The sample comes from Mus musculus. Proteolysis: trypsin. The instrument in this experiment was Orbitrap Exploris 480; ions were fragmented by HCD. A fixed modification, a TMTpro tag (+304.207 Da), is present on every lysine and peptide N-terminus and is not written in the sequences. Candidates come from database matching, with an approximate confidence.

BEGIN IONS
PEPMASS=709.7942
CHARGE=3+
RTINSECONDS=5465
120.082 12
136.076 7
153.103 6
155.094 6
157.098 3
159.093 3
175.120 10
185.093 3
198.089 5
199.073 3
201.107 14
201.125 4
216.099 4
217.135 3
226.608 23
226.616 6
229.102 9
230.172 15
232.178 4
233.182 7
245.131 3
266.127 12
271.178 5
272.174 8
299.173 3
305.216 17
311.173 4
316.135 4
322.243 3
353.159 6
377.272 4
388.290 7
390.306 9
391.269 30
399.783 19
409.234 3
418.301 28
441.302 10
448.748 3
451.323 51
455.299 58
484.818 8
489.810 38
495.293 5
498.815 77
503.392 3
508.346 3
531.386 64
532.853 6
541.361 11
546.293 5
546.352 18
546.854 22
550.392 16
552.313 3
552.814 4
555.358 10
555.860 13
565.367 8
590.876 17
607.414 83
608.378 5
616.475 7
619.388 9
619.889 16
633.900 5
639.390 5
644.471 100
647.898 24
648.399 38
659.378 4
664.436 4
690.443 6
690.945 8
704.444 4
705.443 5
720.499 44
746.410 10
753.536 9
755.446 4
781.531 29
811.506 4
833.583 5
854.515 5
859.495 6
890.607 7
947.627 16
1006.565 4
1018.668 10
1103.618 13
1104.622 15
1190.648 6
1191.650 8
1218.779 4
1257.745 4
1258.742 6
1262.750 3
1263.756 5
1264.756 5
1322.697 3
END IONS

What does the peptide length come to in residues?
15 residues long.

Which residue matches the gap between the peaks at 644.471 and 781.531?
The gap comes to 137.060. The residue that fits is histidine (H), residue mass 137.059.

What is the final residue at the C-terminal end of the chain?
Lysine, K.

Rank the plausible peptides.
  LLIHQSLAGGIIGVK | 0.99

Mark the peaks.
* 157.098 = internal GV
* 198.089 = internal QS-H2O
* 201.125 = internal SL
* 216.099 = internal QS
* 266.127 = internal HQ
* 299.173 = internal LAGG
* 305.216 = whole tag
* 353.159 = internal HQS
* 390.306 = a1
* 391.269 = b4++
* 418.301 = b1
* 451.323 = y1
* 455.299 = b5++
* 489.810 = b6-H2O++
* 498.815 = b6++
* 503.392 = a2
* 531.386 = b2
* 546.352 = b7-H2O++
* 546.854 = b7-H2O++ isotope
* 550.392 = y2
* 555.358 = b7++
* 555.860 = b7++ isotope
* 590.876 = b8++
* 607.414 = y3
* 616.475 = a3
* 619.388 = b9++
* 639.390 = b10-NH3++
* 644.471 = b3
* 647.898 = b10++
* 704.444 = b11++
* 720.499 = y4
* 753.536 = a4
* 781.531 = b4
* 833.583 = y5
* 890.607 = y6
* 947.627 = y7
* 1018.668 = y8
* 1218.779 = y10

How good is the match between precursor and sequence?
m/z calculated: 709.7885. Resulting error: +8.0 ppm.

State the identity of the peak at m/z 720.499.
Ion y4 is the peak at m/z 720.499: the last 4 residues (IGVK), charge 1+.

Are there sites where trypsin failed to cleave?
Zero.